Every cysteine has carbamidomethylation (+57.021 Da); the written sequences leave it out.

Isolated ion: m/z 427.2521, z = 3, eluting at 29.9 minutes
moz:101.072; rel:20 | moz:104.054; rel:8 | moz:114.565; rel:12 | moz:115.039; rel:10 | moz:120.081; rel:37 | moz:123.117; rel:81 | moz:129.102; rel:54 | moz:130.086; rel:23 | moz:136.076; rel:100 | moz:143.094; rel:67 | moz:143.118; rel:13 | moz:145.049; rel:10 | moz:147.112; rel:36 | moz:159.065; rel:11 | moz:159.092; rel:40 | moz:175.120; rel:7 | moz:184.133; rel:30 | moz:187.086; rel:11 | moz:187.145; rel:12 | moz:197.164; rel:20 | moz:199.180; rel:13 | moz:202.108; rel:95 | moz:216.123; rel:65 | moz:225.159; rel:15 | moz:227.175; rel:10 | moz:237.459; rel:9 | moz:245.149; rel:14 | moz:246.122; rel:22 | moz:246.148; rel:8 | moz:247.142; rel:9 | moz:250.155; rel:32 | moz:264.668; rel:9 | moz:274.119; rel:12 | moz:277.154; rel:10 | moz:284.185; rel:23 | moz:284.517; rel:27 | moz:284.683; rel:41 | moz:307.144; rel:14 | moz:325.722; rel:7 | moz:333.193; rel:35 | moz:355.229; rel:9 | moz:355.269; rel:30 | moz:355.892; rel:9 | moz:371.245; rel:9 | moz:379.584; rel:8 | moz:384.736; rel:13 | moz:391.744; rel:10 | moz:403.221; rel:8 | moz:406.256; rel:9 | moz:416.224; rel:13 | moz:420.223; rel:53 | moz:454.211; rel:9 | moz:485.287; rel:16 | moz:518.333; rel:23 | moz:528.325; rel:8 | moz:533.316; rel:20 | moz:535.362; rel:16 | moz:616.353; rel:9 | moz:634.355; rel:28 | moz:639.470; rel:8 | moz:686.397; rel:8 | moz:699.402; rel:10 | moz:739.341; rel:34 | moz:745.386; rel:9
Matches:
1. KLIYQTLSWK [99%]
Share of listed intensity explained: 32% | Bonds covered: 6 of 9 | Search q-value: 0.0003 | From protein: Poly(A)-specific ribonuclease PARN (PARN, O95453) | Location: 211-220 | Organism: Homo sapiens | Neutral mass: 1278.734 Da
Annotated peaks: 147.11 -> y(1), 333.19 -> y(2), 420.22 -> y(3), 634.36 -> y(5), 355.27 -> b(3), 518.33 -> b(4), 129.10 -> y(1)-H2O, 130.09 -> y(1)-NH3, 745.39 -> y(6)-NH3, 225.16 -> b(2)-NH3, 101.07 -> Q immonium, 136.08 -> Y immonium, 159.09 -> W immonium

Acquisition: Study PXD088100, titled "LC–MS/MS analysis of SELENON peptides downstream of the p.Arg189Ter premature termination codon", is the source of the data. Sample from Homo sapiens. Whole-cell lysates or FLAG immunoprecipitates were gel-separated, reduced, alkylated and digested in-gel with trypsin. Analysis used EASY-nLC 1000 nano-LC-MS/MS on a Q Exactive Plus. The sample: strain: HEK293; material: cultured cells; genotype: expressing wild-type SELENON (FLAG-tagged); treatment: sodium selenite; dose: 1 µM; extract: whole-cell lysate, gel-separated. Digest: trypsin. Ion dissociation was performed by HCD.